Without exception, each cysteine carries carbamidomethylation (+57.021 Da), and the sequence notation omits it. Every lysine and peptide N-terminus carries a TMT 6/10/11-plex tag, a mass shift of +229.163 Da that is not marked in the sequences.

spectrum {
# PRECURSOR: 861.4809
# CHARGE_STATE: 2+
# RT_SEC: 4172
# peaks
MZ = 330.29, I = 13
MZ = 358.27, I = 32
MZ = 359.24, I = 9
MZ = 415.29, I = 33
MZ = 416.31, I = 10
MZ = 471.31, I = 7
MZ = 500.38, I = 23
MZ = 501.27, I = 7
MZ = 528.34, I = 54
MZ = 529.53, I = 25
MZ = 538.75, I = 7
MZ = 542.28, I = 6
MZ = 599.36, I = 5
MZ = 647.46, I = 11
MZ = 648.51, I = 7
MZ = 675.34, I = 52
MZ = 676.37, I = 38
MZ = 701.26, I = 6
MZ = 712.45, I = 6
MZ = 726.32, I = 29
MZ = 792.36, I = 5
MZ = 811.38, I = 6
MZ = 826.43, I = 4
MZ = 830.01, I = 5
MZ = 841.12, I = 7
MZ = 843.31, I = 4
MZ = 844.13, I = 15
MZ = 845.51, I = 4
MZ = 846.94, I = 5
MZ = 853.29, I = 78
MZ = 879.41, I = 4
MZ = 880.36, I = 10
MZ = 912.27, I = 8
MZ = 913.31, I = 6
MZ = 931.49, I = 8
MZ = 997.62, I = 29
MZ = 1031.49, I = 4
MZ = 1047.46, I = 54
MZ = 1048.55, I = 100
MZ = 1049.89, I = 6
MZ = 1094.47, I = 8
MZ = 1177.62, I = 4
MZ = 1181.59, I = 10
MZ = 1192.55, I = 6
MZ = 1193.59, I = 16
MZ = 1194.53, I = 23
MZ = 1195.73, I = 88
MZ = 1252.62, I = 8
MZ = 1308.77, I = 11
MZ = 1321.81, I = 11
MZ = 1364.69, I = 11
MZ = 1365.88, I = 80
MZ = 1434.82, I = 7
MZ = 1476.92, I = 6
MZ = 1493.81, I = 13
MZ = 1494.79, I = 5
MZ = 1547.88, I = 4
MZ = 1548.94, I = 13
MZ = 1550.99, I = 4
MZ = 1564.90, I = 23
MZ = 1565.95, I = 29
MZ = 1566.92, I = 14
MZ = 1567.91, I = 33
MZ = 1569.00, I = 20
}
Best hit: QGIFPASYVQINR
ID confidence: high
Modifications: only the fixed ones
Calculated mass: 1720.9463 Da
Explained intensity: 39%
Cleavages seen: 8 of 12
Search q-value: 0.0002
Source protein: Vinexin (Sorbs3, Q9R1Z8)
Location: 566-578
Organism: Mus musculus
Measured neutral mass: 1720.947 Da
Stretches of unproven order: P5-A6, Y8-V9, Q10-N12
Assignments:
- 792.36: y6
- 879.41: y7
- 1047.46: y9
- 1194.53: y10
- 1364.69: y12
- 358.27: b1
- 415.29: b2
- 528.34: b3
- 675.34: b4
- 843.31: b6
- 1192.55: b9
- 1547.88: b12
- 1177.62: y10-NH3
- 826.43: b6-NH3
- 330.29: a1
- 500.38: a3
- 647.46: a4
- 853.29: precursor-NH3^2
- 359.24: b1+i
- 416.31: b2+i
- 529.53: b3+i

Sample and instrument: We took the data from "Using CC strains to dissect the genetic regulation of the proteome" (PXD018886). Organism: Mus musculus. Enzymatic digestion was performed using trypsin. The peptide ions were fragmented by CID; the mass spectrometer was Orbitrap Fusion Lumos. Low-resolution MS/MS; allow 0.5 m/z on fragment masses.